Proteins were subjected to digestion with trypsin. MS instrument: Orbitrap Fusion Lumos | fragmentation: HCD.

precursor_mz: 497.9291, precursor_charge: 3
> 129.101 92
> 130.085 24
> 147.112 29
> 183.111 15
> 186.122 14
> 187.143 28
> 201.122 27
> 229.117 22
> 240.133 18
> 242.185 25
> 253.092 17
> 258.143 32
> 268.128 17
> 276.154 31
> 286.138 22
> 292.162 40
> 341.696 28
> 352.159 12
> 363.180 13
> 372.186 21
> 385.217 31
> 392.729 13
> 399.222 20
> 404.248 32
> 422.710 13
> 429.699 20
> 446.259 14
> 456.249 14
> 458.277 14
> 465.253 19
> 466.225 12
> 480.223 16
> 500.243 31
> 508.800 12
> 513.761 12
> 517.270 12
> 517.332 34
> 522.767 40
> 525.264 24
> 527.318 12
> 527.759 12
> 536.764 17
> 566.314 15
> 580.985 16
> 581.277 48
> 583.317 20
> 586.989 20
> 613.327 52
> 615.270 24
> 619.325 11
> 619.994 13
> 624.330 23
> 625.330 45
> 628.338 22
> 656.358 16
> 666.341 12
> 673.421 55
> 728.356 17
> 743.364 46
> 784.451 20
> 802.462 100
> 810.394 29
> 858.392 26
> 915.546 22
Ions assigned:
129.101 y1-H2O
581.277 b11 2+
625.330 y12-H2O 2+
292.162 y5 2+
147.112 y1
810.394 b8
341.696 y6 2+
201.122 y2-NH3
130.085 y1-NH3
525.264 b5
624.330 b6
286.138 internal DVA
583.317 y5
446.259 y4
352.159 internal DVH
Possible sequences:
1. [-17.0265]-QLGKDVADVHDIAK [firm]
PTMs: cyclisation to pyroglutamate on the N-terminus | Molecular formula: C65H106N18O22 | Error: -5.0 ppm | Matched intensity: 30% | Cleavages seen: 7 of 13 | Precursor neutral mass: 1490.765 Da | Order taken from the database: Q1-D5, A7-D8, I12-A13